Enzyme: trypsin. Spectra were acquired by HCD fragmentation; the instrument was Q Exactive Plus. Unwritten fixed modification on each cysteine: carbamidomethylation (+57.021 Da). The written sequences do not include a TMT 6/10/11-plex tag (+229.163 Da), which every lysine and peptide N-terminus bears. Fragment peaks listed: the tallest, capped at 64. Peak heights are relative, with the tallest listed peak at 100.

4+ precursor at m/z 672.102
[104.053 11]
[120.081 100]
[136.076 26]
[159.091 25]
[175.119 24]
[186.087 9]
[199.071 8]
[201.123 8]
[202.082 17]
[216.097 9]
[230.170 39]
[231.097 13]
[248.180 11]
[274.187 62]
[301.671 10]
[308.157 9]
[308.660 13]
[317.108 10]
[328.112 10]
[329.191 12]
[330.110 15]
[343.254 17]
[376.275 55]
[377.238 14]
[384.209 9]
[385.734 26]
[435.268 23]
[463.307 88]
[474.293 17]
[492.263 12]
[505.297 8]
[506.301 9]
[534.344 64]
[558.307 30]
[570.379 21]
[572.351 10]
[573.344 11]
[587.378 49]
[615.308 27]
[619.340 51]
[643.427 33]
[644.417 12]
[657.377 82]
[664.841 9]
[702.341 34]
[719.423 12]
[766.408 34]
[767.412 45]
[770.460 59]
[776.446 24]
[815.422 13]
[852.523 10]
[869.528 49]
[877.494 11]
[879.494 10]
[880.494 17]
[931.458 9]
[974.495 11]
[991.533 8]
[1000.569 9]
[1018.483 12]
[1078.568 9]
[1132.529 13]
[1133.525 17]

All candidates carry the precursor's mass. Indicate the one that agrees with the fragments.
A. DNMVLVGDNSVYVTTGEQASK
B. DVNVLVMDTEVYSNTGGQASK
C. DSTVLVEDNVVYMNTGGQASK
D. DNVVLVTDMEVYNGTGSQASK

DVNVLVMDTEVYSNTGGQASK, labeled B.

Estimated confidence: 0.99
Labelled peaks:
376.275 y1
463.307 y2
534.344 y3
719.423 y5
776.446 y6
877.494 y7
991.533 y8
1078.568 y9
558.307 b3
657.377 b4
770.460 b5
869.528 b6
1000.569 b7
216.097 TGG internal
104.053 immonium M
136.076 immonium Y
230.170 intact tag